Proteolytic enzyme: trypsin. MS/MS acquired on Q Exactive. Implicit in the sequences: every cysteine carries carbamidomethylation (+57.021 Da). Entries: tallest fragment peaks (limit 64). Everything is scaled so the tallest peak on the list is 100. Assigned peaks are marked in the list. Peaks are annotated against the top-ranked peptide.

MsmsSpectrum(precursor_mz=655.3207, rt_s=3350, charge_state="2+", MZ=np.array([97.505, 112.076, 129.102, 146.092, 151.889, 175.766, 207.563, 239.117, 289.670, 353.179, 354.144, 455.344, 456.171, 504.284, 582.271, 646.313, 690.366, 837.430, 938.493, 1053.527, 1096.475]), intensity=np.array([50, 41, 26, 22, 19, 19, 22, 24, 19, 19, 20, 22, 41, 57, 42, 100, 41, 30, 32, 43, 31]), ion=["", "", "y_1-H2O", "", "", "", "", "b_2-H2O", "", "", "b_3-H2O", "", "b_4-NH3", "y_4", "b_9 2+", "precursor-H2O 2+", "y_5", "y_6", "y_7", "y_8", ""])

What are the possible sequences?
QQDTFWSNRK
Match confidence: very strong
Not ruled out: none

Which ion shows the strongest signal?
Ion precursor-H2O 2+ is the peak at m/z 646.313: the whole peptide after loss of water.

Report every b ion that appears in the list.
b9.

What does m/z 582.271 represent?
mz=582.271; ion=b_9 2+; description=the first 9 residues (QQDTFWSNR), charge 2+